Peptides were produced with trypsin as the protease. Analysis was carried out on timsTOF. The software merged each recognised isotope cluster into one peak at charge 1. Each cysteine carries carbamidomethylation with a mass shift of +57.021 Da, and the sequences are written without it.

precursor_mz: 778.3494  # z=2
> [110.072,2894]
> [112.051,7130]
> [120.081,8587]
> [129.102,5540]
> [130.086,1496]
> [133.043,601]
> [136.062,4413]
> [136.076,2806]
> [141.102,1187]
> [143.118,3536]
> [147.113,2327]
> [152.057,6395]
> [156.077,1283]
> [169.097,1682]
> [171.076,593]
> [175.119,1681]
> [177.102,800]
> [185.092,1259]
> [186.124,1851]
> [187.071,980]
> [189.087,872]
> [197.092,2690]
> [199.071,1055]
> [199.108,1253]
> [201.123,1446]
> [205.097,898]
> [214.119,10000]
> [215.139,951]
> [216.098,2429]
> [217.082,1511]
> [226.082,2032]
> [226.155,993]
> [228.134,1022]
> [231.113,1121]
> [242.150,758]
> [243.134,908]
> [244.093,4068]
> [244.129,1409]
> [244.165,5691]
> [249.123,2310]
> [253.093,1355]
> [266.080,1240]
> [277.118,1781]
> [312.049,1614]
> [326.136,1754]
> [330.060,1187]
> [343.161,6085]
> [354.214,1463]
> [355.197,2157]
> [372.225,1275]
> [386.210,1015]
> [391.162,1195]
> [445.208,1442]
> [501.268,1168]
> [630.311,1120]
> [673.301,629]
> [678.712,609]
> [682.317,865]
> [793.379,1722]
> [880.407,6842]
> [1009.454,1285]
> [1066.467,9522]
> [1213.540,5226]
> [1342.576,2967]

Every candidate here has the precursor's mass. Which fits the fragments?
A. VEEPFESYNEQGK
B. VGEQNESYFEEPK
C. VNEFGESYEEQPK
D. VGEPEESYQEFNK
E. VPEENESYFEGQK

C, peptide VNEFGESYEEQPK.

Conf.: secure, 99%
Annotated peaks:
* 120.081 = imm(F)
* 129.102 = y1-18
* 130.086 = y1-17
* 136.076 = imm(Y)
* 147.113 = y1
* 177.102 = int FG-28
* 186.124 = a2
* 187.071 = int GE
* 189.087 = int ES-28
* 197.092 = b2-17
* 199.071 = int ES-18
* 205.097 = int FG
* 214.119 = b2
* 216.098 = int NE-28
* 217.082 = int ES
* 226.082 = int NE-18
* 226.155 = y2-18
* 244.093 = int NE
* 244.165 = y2
* 249.123 = int EF-28
* 277.118 = int EF
* 326.136 = b3-17
* 343.161 = b3
* 354.214 = y3-18
* 355.197 = y3-17
* 372.225 = y3
* 391.162 = int NEF
* 501.268 = y4
* 630.311 = y5
* 793.379 = y6
* 880.407 = y7
* 1009.454 = y8
* 1066.467 = y9
* 1213.540 = y10
* 1342.576 = y11